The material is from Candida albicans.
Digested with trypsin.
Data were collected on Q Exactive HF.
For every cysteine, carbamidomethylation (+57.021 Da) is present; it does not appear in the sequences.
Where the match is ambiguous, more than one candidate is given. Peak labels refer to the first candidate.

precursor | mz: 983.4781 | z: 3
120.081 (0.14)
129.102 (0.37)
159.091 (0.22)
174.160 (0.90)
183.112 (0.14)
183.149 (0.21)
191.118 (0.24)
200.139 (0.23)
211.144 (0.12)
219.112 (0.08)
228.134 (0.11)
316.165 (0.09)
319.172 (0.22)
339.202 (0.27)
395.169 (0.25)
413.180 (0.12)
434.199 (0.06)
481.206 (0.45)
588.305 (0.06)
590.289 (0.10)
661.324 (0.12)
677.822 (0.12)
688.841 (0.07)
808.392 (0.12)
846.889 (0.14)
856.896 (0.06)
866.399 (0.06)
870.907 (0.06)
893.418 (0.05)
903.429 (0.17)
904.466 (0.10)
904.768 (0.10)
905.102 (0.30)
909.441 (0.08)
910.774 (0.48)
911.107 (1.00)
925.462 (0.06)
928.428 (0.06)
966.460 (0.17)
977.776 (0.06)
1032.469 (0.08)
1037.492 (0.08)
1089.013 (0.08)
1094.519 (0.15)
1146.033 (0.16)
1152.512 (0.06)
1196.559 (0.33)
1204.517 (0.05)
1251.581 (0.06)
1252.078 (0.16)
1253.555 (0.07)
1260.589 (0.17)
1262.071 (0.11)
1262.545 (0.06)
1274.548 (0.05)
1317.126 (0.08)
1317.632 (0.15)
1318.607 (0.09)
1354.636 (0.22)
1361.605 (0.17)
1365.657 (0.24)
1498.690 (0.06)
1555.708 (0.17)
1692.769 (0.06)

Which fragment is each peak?
Imm-F (120.081) | a2 (191.118) | b2 (219.112) | internal AGV (228.134) | b3 (316.165) | y3 (319.172) | internal PLQ (339.202) | y4 (434.199) | y6 (590.289) | y7 (661.324) | y14^2+ (677.822) | b12-NH3^2+ (688.841) | y8 (808.392) | y18^2+ (846.889) | y19^2+ (903.429) | y9 (909.441) | y27^3+ (910.774) | y27^3+ M+1 (911.107) | y10 (966.460) | y21^2+ (1032.469) | y11 (1037.492) | y22^2+ (1089.013) | y12 (1094.519) | y23^2+ (1146.033) | y24^2+ (1196.559) | y25-H2O^2+ (1251.581) | y25-NH3^2+ (1252.078) | y25^2+ (1260.589) | y26^2+ (1317.126) | y26^2+ M+1 (1317.632) | y14 (1354.636) | y27^2+ (1365.657) | y16 (1498.690) | y17 (1555.708) | y18 (1692.769)

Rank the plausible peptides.
1) AFPLQTNLEEIHGGSPYGAGTFAGVDGSR	confident